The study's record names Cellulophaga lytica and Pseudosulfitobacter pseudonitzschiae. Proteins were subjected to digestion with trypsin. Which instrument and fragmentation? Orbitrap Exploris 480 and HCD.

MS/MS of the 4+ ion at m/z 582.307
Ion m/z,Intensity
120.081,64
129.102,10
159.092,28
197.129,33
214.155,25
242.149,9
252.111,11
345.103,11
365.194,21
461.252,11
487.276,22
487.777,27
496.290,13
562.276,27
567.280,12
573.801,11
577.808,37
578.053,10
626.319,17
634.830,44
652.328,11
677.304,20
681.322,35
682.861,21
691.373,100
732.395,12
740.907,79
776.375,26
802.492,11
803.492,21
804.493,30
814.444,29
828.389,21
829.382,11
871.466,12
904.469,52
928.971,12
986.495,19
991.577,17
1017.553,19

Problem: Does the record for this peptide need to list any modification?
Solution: Modifications to report: none.

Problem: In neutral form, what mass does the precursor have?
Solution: Take the m/z, subtract 1.00728, multiply what remains by 4, and you get 2325.199 Da.

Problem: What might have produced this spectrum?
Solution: QLLDDNFVINHIKVDQMQR
Certainty: very high, 99%
Next best: none

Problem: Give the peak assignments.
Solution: 120.081 is F immonium | 214.155 is a2 | 242.149 is b2 | 252.111 is internal NH | 345.103 is internal DDN | 365.194 is internal INH | 461.252 is y11+++ | 562.276 is y4 | 567.280 is b5-H2O | 577.808 is y9++ | 578.053 is precursor-NH3++++ | 626.319 is y10-NH3++ | 634.830 is y10++ | 677.304 is y5 | 681.322 is b6-H2O | 682.861 is y11-NH3++ | 691.373 is y11++ | 732.395 is y12-NH3++ | 740.907 is y12++ | 776.375 is y6 | 814.444 is y13++ | 828.389 is b7-H2O | 829.382 is b7-NH3 | 871.466 is y14++ | 904.469 is y7 | 928.971 is y15++ | 986.495 is y16++ | 1017.553 is y8

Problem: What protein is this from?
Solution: Probable dual-specificity RNA methyltransferase RlmN (rlmN, F0RDQ6, Cellulophaga lytica), residues 58 to 76.